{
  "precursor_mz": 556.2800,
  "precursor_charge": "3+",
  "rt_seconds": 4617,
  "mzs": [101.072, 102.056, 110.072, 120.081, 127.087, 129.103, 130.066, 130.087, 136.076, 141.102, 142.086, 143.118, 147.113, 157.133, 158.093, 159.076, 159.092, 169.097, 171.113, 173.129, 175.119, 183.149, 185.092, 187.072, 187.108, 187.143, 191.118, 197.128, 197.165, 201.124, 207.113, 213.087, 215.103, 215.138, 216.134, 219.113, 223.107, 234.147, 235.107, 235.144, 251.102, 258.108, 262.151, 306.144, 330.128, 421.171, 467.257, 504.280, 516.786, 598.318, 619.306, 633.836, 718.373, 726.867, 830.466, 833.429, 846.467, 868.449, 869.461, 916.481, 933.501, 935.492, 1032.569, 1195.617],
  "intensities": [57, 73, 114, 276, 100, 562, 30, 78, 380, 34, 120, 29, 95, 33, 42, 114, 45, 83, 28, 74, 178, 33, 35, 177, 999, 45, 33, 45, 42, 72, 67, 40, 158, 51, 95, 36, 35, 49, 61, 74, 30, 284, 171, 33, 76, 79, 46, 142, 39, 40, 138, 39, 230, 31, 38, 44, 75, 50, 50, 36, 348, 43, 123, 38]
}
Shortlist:
- DVDAAYVSKVDLESR - 99%
Mods: none
Intensity explained: 62%
Taxon: Homo sapiens
Residues the ladder does not order: D1-V2, L12-E13
Identified fragments:
y1 175.119
y2 262.151
y4 504.280
y5 619.306
y6 718.373
y7 846.467
y8 933.501
y8²⁺ 467.257
y9 1032.569
y9²⁺ 516.786
y10 1195.617
y10²⁺ 598.318
y11²⁺ 633.836
y13²⁺ 726.867
b2 215.103
b3 330.128
y1-NH3 158.093
y8-NH3 916.481
a2 187.108
int DA-CO 159.076
int DA 187.072
int AY-CO 207.113
int SK 216.134
int AY 235.107
int DAA 258.108
int AAY 306.144
int DAAY 421.171
E immonium 102.056
Y immonium 136.076

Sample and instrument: Material from Homo sapiens was analysed. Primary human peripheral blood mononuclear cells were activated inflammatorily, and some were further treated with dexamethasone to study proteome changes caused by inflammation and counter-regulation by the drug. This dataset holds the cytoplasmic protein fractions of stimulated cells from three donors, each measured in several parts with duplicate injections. The sample: material: peripheral blood mononuclear cells; treatment: inflammatory stimulation; extract: cytoplasmic protein fraction; method: Q Exactive, shotgun LC-MS/MS. The proteins were cleaved with trypsin. Fragmentation: HCD.